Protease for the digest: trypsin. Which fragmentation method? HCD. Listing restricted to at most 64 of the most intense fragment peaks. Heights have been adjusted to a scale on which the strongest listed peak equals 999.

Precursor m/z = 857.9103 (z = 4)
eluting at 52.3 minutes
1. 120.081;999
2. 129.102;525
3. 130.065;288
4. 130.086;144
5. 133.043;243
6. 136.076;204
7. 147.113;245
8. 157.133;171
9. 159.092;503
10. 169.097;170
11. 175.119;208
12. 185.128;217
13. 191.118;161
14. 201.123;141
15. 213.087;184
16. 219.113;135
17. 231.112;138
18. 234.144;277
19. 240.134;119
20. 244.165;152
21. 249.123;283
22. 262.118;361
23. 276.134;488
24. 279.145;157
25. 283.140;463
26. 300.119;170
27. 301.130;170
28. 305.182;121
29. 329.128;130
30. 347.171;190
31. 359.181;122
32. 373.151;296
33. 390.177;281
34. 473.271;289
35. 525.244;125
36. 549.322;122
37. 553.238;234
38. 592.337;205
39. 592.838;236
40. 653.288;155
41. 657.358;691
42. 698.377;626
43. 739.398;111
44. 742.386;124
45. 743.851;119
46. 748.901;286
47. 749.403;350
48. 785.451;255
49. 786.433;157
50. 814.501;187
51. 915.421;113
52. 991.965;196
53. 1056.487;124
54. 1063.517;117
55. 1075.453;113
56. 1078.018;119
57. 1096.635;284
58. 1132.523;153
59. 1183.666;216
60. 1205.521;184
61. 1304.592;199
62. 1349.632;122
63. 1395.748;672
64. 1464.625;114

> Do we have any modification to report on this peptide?
Yes, record carbamylation on the N-terminus and carbamidomethylation on C12.

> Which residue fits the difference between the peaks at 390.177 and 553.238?
The match is tyrosine (Y): gap 163.061, residue mass 163.063.

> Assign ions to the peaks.
imm. F (120.081); y7 (657.358); y14 (1395.748); y14(2+) (698.377); y1-H2O (129.102); imm. W (159.092); internal-FQ (276.134); internal-PAN (283.140); b2 (262.118); y15(2+) 13C (749.403); b3-NH3 (373.151); y5 (473.271); y15(2+) (748.901); y11 (1096.635); b3 (390.177); y2 (234.144); y8 (785.451); y1 (147.113); imm. C(cam) (133.043); y12(2+) 13C (592.838); b4 (553.238); y12 (1183.666); y12(2+) (592.337); imm. Y (136.076); b11 (1304.592); b10 (1205.521); internal-PD (213.087); internal-NW (301.130); internal-PA (169.097); internal-PDS (300.119); y1-NH3 (130.086); internal-C[Carbamidomethyl]PA (329.128); a4 (525.244); y3 (305.182); internal-PAA (240.134); b12 (1464.625)

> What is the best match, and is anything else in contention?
{"[Carbamyl]-AFQYVETHGEVC[Carbamidomethyl]PANWTPDSPTIKPSPAASK": "99%"}

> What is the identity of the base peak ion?
m/z 120.081 corresponds to imm. F, i.e. the immonium ion of phenylalanine.